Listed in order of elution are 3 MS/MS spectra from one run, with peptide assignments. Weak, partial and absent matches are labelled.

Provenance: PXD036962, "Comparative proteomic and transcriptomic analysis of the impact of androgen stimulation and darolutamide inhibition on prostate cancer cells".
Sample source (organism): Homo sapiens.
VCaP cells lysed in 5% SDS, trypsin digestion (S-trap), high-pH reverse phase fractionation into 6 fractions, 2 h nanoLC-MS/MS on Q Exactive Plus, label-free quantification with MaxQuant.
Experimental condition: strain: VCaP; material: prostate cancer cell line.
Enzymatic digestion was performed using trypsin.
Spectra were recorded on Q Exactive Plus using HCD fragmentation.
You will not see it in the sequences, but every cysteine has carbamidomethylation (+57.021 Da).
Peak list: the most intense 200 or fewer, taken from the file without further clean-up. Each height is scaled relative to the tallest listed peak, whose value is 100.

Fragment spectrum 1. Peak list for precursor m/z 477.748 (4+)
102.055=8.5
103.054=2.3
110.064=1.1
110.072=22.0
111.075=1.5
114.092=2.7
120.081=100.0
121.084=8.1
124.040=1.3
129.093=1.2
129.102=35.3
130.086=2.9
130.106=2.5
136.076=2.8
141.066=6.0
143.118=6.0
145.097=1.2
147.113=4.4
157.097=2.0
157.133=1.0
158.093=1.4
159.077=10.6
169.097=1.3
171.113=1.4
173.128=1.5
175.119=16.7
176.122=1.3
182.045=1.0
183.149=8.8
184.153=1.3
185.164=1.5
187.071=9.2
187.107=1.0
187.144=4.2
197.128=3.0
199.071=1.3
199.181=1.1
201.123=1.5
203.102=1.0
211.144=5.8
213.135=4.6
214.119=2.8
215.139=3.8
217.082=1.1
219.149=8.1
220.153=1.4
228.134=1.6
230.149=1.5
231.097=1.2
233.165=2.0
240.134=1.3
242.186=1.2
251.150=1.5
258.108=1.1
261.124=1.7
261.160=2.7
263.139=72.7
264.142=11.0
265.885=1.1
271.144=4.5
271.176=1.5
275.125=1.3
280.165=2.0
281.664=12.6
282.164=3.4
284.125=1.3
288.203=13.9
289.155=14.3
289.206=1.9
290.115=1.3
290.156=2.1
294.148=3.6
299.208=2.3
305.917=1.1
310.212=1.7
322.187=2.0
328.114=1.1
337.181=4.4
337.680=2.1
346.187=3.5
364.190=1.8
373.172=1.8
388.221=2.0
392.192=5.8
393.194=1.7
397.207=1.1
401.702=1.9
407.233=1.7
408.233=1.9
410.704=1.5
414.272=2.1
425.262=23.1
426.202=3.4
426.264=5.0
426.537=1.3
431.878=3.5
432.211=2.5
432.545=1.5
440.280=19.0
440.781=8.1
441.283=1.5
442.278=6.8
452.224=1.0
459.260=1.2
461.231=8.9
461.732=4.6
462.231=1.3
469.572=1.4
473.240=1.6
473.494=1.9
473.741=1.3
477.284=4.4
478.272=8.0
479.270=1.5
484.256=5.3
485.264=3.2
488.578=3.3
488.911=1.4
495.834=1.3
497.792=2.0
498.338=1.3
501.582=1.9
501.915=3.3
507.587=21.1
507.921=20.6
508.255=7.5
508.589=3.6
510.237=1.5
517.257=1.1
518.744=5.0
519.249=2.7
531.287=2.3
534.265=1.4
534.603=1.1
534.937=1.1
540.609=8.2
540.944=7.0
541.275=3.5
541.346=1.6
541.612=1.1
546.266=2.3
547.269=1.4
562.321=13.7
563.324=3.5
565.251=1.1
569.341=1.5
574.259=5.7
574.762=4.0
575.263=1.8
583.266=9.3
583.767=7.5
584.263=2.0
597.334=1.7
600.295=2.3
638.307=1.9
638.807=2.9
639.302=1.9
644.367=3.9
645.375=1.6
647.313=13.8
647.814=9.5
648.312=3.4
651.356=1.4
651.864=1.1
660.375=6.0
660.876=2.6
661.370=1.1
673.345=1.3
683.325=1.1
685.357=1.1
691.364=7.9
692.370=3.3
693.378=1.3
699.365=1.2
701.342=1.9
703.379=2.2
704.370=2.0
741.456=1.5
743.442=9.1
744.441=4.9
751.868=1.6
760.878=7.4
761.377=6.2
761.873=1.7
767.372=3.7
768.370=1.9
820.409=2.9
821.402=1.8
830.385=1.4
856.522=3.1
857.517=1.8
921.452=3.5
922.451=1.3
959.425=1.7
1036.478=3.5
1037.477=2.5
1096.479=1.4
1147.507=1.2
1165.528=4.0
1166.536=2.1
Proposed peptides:
* [Formyl]-IFVGGIKEDTEEHHLR, probability 40%
* [Formyl]-LFVGGIKEDTEEHHLR, probability 40%
Leucine and isoleucine cannot be told apart here.
Observed mass: 1906.963 Da
What each peak is (first sequence):
imm. F 120.081
int VG-28 129.102
y3 425.262
imm. H 110.072
y13^3 507.587
y13^3 iso1 507.921
y1 175.119
b2 289.155
y2 288.203
y10^2 647.313
y4 562.321
y4^2 281.664
y10^2 iso1 647.814
y9^2 583.266
b7 743.442
y7^2 461.231
imm. E 102.055
y14^3 540.609
imm. F iso1 121.084
y5 691.364
y9^2 iso1 583.767
y13^3 iso2 508.255
y13^2 760.878
y14^3 iso1 540.944
y13^2 iso1 761.377
int GI-28 143.118
y9-18^2 574.259
b5-18 484.256
y3 iso1 426.264
y8^2 518.744
b7 iso1 744.441
y3^2 213.135
y7^2 iso1 461.732
b2-18 271.144
y5-18^2 337.181
y9-18^2 iso1 574.762
y9 1165.528
y13^3 iso3 508.589
y4 iso1 563.324
y14^3 iso2 541.275
y7 921.452
y10^3 431.878
y5^2 346.187
y8 1036.478
y10^2 iso2 648.312
y4^2 iso1 282.164
y5 iso1 692.370
y12^3 488.578
b5-18 iso1 485.264
y6 820.409
y10-18^2 iso1 638.807
int VGG 214.119
a1 114.092
a2 261.160
y8^2 iso1 519.249
y10^3 iso1 432.211
int VG-28 iso1 130.106
y8 iso1 1037.477
b11-18^2 600.295
int GIK 299.208
b2 iso1 290.156
y5-18^2 iso1 337.680
y9 iso1 1166.536
int VG 157.097
b3 388.221
y10-18^2 638.307
y6-18^2 401.702
precursor-17^4 473.494
y3-17 408.233
y2 iso1 289.206
int KED 373.172
y9-18^2 iso2 575.263
b6-18 597.334
y13^2 iso2 761.873
precursor-18^4 473.240
y13-18^2 751.868
int GGI 228.134
imm. H iso1 111.075
y6^2 410.704
y2-17 271.176
y10^3 iso2 432.545
int HL 251.150
y1-17 158.093
int GI 171.113
y12^3 iso1 488.911
y11^3 469.572
y5 iso2 693.378
int DT-18 199.071
y7^2 iso2 462.231
precursor-17^4 iso1 473.741
int HH 275.125
y7 iso1 922.451
y1 iso1 176.122
int IK 242.186
y9-18 1147.507
int TE 231.097
int DT 217.082
y14^3 iso3 541.612
y7-18^2 452.224
int TE-28 203.102

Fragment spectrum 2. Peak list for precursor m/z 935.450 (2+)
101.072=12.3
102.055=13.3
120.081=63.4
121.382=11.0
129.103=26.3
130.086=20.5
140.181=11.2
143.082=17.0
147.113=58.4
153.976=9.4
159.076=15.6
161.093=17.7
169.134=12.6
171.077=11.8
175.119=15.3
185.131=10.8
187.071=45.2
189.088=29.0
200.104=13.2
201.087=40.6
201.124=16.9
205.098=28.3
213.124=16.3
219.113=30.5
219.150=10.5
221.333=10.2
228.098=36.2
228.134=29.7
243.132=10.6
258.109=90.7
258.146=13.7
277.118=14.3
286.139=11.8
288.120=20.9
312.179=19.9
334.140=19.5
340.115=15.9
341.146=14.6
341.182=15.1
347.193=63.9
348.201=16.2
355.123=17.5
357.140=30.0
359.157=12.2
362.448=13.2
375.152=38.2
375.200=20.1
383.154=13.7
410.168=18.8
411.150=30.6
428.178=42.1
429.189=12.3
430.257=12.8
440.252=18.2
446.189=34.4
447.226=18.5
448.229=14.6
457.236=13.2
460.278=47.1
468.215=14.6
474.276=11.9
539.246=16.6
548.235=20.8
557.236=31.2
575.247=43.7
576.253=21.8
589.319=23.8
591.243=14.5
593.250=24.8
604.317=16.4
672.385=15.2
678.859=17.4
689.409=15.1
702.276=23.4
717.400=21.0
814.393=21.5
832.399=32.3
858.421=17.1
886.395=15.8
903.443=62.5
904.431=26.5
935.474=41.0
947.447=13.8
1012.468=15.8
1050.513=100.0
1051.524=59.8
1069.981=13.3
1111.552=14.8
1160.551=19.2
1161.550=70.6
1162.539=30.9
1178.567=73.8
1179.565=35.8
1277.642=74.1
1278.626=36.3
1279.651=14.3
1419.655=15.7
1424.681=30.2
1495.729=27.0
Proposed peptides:
* STGEAFVQFAS[Formyl]QEIAEK, probability 90%
Observed mass: 1868.885 Da | Residues the ladder does not order: S1-T2, G3-E4, S11-Q12, A15-E16
What each peak is:
y9 1050.513
int QE 258.109
y11 1277.642
y10 1178.567
y10-17 1161.550
y3 347.193
imm. F 120.081
y8 903.443
y9 iso1 1051.524
y1 147.113
y4 460.278
int GE 187.071
b6-18 575.247
b5-18 428.178
int EA 201.087
b4 375.152
b3-18 228.098
y10 iso1 1179.565
b5 446.189
y7 832.399
int AF 219.113
b4-18 357.140
int VQ 228.134
b2 189.088
y13 1495.729
y1-18 129.103
y5 589.319
b6-18 iso1 576.253
y7-18 814.393
int TGE 288.120
y1-17 130.086
int FAS[Formyl] 334.140
y10-18 1160.551
int EAFV 447.226
a2 161.093
int TG 159.076
y2-18 258.146
imm. E 102.055
imm. Q 101.072
int TGEA 359.157
b2-18 171.077
int IA 185.131
int EI 243.132

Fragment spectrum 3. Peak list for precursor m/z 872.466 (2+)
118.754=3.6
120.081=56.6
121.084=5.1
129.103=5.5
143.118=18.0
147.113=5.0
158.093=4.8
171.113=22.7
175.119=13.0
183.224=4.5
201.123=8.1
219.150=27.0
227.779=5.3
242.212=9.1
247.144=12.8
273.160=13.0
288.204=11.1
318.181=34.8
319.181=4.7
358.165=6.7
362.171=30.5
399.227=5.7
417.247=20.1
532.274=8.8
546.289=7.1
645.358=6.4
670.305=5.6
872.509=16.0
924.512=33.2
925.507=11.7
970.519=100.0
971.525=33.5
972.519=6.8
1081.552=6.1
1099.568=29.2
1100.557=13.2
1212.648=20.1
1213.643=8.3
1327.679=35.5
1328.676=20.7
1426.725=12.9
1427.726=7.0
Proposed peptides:
* AVFVDLEPT[Formyl]VIDEIR, probability 85%
Protein: Tubulin alpha-4A chain (TUBA4A, P68366) | Species: Homo sapiens | Observed mass: 1742.917 Da | Residues the ladder does not order: A1-V2, P8-V10
What each peak is:
y8 970.519
imm. F 120.081
b12 1327.679
b3 318.181
y8 iso1 971.525
int FVD 362.171
b10 1099.568
int VF-28 219.150
b2 171.113
b12 iso1 1328.676
b4 417.247
b11 1212.648
a2 143.118
y1 175.119
y12 1426.725
int VF 247.144
y2 288.204
b5 532.274
b11 iso1 1213.643
y12 iso1 1427.726
b6 645.358
b10-18 1081.552
imm. F iso1 121.084
y1-17 158.093
b3 iso1 319.181